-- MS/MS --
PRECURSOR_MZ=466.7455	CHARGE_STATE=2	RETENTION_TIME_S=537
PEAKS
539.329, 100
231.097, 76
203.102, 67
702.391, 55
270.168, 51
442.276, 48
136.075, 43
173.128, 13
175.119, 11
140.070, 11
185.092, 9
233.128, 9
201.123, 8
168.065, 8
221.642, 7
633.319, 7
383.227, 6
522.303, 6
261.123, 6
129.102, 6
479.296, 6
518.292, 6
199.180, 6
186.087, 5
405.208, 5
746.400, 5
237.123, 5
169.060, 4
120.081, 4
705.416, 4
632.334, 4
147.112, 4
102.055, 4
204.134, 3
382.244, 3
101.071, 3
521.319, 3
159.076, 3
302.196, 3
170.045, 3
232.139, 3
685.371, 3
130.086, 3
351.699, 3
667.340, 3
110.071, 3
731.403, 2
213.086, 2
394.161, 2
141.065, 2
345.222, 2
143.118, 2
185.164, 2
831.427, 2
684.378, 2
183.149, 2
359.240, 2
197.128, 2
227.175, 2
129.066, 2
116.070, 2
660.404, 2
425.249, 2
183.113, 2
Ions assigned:
| m/z | ion |
|---|---|
| 102.055 | imm. E |
| 136.075 | imm. Y |
| 175.119 | y1 |
| 203.102 | a2 |
| 213.086 | b2-H2O |
| 221.642 | y4++ |
| 231.097 | b2 |
| 232.139 | y2 |
| 233.128 | internal YP-CO |
| 261.123 | internal YP |
| 270.168 | y5++ |
| 345.222 | y3 |
| 351.699 | y6++ |
| 394.161 | b3 |
| 425.249 | y4-NH3 |
| 442.276 | y4 |
| 522.303 | y5-NH3 |
| 539.329 | y5 |
| 685.371 | y6-NH3 |
| 702.391 | y6 |
| 831.427 | y7 |
Top hit: TEYPPLGR - 0.99
Modified residues: none | Elemental formula: C42H65N11O13 | Monoisotopic mass: 931.4763 Da | Precursor error: +0.1 ppm | Intensity explained: 73% | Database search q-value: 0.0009 | Observed mass: 931.476 Da | Peptide ends: one end was not made by the enzyme | Stretches of unproven order: none

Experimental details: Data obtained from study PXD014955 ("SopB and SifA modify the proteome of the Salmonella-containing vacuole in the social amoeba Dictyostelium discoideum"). Organisms in this study: Dictyostelium discoideum and Salmonella enterica subsp. enterica serovar Typhimurium str. 14028S. Experimental condition: fraction: gel slice 6. Enzymatic digestion was performed using trypsin. Run on Q Exactive, fragmented with HCD.